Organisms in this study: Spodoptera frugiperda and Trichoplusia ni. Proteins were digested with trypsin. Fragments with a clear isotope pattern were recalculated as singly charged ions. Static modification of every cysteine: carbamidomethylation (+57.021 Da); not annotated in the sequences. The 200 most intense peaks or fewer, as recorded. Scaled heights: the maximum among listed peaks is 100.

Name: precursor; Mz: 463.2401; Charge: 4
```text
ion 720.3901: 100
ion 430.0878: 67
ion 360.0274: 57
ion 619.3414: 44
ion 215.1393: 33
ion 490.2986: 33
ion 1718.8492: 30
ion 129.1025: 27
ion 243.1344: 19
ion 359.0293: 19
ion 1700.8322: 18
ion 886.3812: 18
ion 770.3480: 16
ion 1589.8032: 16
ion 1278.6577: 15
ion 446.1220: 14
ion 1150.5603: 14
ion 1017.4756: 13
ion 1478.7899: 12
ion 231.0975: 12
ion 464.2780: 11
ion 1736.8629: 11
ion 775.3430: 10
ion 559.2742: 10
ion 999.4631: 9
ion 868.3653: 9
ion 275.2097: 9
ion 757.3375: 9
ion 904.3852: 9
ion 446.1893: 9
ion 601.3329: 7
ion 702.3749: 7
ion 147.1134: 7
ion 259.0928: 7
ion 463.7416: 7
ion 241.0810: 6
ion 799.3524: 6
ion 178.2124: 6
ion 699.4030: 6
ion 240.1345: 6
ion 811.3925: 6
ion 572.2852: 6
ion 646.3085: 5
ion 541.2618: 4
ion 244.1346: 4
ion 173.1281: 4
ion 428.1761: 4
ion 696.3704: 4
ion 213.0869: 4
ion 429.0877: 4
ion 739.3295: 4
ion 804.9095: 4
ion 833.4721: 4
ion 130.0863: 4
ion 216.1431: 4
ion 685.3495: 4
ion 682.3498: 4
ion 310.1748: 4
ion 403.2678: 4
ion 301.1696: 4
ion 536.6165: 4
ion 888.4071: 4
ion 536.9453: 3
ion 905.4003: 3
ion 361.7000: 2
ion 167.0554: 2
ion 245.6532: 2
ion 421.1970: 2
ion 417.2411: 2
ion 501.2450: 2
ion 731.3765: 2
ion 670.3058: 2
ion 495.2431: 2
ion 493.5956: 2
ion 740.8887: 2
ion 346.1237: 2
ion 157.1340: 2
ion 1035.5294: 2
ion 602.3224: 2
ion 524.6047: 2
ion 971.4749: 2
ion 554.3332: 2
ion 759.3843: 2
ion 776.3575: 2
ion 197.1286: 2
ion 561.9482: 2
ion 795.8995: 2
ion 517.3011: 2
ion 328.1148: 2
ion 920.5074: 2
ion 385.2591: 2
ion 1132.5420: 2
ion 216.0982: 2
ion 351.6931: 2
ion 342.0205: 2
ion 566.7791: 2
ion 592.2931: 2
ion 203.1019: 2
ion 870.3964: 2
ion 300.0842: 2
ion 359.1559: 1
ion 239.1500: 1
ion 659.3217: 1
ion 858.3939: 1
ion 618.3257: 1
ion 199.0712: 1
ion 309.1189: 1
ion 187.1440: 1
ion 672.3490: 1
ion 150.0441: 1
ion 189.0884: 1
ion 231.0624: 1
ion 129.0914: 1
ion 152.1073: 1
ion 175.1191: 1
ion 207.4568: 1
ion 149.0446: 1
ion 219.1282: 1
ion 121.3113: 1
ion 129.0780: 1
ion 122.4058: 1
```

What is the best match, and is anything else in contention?
LEESLKDDSLTESQKK
How sure: 0.99

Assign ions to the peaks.
- 129.1025: y(1)-H2O
- 130.0863: y(1)-NH3
- 147.1134: y(1)
- 203.1019: int. TE-CO
- 213.0869: int. TE-H2O
- 215.1393: a(2)
- 216.0982: int. SQ
- 216.1431: a(2) iso1
- 231.0624: int. DD
- 231.0975: int. TE
- 241.0810: int. EE-H2O
- 243.1344: b(2)
- 245.6532: y(4) 2+
- 259.0928: int. EE
- 275.2097: y(2)
- 301.1696: y(5)-H2O 2+
- 310.1748: y(5) 2+
- 328.1148: int. EES-H2O
- 346.1237: int. EES
- 351.6931: y(6)-H2O 2+
- 359.1559: int. KDD
- 385.2591: y(3)-H2O
- 403.2678: y(3)
- 417.2411: y(7) 2+
- 446.1893: int. KDDS
- 490.2986: y(4)
- 493.5956: y(13) 3+
- 566.7791: y(10)-H2O 2+
- 601.3329: y(5)-H2O
- 602.3224: y(5)-NH3
- 619.3414: y(5)
- 696.3704: y(12) 2+
- 702.3749: y(6)-H2O
- 720.3901: y(6)
- 731.3765: y(13)-NH3 2+
- 795.8995: y(14)-NH3 2+
- 833.4721: y(7)
- 920.5074: y(8)
- 999.4631: b(9)-H2O
- 1017.4756: b(9)
- 1035.5294: y(9)
- 1132.5420: y(10)-H2O
- 1150.5603: y(10)
- 1278.6577: y(11)
- 1589.8032: y(14)-H2O
- 1718.8492: y(15)-H2O
- 1736.8629: y(15)